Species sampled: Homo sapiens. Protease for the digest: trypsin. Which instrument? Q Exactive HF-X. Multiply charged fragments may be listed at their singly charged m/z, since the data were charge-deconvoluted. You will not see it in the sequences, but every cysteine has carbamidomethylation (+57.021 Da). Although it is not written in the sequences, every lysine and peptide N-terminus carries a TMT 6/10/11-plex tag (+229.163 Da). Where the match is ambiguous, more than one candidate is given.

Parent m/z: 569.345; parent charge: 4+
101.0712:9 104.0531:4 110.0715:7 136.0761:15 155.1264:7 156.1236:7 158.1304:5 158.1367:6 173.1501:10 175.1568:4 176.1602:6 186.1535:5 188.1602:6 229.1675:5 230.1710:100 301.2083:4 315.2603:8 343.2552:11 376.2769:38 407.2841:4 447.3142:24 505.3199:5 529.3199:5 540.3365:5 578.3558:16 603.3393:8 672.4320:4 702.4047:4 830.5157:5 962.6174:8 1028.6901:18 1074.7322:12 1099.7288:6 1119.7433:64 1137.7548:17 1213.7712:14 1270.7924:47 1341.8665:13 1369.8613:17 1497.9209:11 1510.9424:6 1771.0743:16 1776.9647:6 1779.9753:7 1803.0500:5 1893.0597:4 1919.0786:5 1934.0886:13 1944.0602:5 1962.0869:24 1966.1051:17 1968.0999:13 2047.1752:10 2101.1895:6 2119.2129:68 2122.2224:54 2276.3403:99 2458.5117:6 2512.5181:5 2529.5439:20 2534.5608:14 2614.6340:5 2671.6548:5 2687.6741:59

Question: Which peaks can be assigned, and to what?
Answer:
376.2769 → y1+ +K
447.3142 → y2+ +A
578.3558 → y3+ +M
301.2083 → b1+ +A
1028.6901 → b6+
1099.7288 → b7+ +A
1213.7712 → b8+ +N
1270.7924 → b9+ +G
1369.8613 → b10+ +V
1497.9209 → b11+ +Q
540.3365 → b4-H2O+
1341.8665 → a10+
101.0712 → Imm-Q
104.0531 → Imm-M
230.1710 → intact tag

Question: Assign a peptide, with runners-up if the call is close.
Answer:
- AVASLKANGVQAQMAK (confident)